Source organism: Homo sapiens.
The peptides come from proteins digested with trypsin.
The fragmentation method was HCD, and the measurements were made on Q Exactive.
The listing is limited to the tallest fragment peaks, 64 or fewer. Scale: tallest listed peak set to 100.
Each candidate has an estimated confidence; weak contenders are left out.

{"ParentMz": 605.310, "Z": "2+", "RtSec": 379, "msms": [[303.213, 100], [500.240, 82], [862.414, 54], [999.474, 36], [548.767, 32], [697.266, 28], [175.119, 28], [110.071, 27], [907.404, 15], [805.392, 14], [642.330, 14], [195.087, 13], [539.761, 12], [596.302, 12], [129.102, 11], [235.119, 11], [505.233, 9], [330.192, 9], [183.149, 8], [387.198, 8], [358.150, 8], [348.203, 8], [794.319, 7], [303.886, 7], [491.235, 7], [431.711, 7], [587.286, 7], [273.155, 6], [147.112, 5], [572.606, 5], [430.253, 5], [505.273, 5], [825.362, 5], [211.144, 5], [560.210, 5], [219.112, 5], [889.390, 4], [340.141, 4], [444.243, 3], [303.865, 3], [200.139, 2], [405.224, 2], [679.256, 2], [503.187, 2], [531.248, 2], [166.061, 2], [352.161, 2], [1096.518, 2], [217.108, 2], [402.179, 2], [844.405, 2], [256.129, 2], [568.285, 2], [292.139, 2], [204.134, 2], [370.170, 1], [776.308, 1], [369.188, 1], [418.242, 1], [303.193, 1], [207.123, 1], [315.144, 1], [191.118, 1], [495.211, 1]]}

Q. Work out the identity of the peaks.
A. y1 at 175.119, y2 at 303.213, y3 at 418.242, y4 at 505.273, y5 at 642.330, y6 at 805.392, y7 at 862.414, y7²⁺ at 431.711, y8 at 999.474, y8²⁺ at 500.240, y9 at 1096.518, y9²⁺ at 548.767, b2 at 211.144, b3 at 348.203, b4 at 405.224, b5 at 568.285, b8 at 907.404, y7-H2O at 844.405, y8-H2O²⁺ at 491.235, y9-H2O²⁺ at 539.761, b3-H2O at 330.192, b8-H2O at 889.390, a2 at 183.149, precursor-H2O²⁺ at 596.302, int HG at 195.087, int PH-CO at 207.123, int PH at 235.119, int PHG at 292.139, int HGY at 358.150, int HGYH at 495.211, int YHSD at 503.187, imm(H) at 110.071

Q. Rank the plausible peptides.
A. LPHGYHSDKR
Chance of being right: 99%
Next best: none

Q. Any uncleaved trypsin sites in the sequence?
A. The chain stayed uncut after K9, which makes 1.